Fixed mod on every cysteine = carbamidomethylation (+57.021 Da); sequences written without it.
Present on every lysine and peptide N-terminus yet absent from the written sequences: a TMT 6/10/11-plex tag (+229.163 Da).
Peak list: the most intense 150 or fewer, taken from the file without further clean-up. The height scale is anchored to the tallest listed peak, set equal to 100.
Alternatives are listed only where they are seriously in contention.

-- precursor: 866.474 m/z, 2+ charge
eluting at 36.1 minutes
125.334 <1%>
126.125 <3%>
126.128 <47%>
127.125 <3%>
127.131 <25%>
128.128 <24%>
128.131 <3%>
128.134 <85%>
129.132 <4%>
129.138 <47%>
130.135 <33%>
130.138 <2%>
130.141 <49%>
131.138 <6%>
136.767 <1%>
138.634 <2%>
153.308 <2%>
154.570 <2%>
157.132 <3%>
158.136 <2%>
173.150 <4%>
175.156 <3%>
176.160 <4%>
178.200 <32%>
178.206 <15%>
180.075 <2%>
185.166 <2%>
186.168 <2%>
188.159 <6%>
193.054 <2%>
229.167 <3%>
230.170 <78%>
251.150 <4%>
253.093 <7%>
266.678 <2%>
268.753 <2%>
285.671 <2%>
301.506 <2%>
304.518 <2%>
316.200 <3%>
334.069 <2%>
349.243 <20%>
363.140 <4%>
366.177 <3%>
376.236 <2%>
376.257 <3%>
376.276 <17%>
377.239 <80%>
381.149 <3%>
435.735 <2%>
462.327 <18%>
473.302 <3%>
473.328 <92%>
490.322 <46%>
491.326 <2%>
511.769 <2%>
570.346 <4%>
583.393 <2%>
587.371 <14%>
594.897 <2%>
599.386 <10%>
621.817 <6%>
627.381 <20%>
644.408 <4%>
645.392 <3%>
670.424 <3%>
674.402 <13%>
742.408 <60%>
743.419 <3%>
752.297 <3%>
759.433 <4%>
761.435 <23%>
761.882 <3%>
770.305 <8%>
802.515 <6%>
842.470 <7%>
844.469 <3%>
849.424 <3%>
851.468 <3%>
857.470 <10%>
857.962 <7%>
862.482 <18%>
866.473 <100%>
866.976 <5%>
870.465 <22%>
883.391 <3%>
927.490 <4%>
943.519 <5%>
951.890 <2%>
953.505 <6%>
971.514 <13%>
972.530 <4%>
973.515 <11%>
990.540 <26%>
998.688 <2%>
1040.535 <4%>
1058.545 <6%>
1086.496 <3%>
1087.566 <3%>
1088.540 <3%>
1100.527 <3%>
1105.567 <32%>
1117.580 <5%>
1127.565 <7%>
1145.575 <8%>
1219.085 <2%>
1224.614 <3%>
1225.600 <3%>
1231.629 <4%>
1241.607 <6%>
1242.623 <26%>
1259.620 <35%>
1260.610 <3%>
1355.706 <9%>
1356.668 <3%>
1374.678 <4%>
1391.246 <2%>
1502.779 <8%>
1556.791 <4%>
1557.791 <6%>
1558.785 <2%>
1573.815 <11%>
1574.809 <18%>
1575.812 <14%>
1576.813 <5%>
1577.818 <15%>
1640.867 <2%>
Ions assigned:
reporter ion: 126.125
reporter ion: 126.128
reporter ion: 127.125
reporter ion: 127.131
reporter ion: 128.128
reporter ion: 128.131
reporter ion: 128.134
reporter ion: 129.132
reporter ion: 129.138
reporter ion: 130.135
reporter ion: 130.138
reporter ion: 130.141
reporter ion: 131.138
tag ion: 230.170
int(IH): 251.150
int(HD): 253.093
a(1): 349.243
int(IHD): 366.177
y(1): 376.276
b(1): 377.239
int(HDQ): 381.149
b(5)(2+): 435.735
a(2): 462.327
y(2): 473.328
b(2): 490.322
b(2) isotope: 491.326
y(3)-NH3: 570.346
y(3): 587.371
a(3): 599.386
y(9)(2+): 621.817
b(3): 627.381
y(4): 674.402
b(4): 742.408
y(5): 761.435
a(5): 842.470
y(6)-H2O: 844.469
prec-H2O(2+): 857.470
y(6): 862.482
prec(2+): 866.473
prec(2+) isotope: 866.976
b(5): 870.465
a(6): 943.519
b(6)-H2O: 953.505
b(6): 971.514
y(7)-H2O: 972.530
y(7)-NH3: 973.515
y(7): 990.540
b(7)-H2O: 1040.535
b(7): 1058.545
y(8)-H2O: 1087.566
y(8)-NH3: 1088.540
y(8): 1105.567
a(8): 1117.580
b(8)-H2O: 1127.565
b(8): 1145.575
y(9)-H2O: 1224.614
y(9)-NH3: 1225.600
a(9): 1231.629
b(9)-H2O: 1241.607
y(9): 1242.623
b(9): 1259.620
y(10): 1355.706
b(10): 1356.668
Ranking: {"FIHDQTSSNPK": "99%"}
Modifications: only the fixed ones
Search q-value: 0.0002
Order not shown by the fragments: none

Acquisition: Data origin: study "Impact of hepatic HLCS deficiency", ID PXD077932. Source organism: Mus musculus. Sample details: run type: fraction series; material: liver; genotype: Hlcs floxed; time: 24 h fasted; tmt mix: eGFP-injected control and iCre-injected Hlcs liver knockout; fraction: 6. Digestion was done with trypsin. How were the spectra acquired? On Orbitrap Fusion Lumos, using HCD.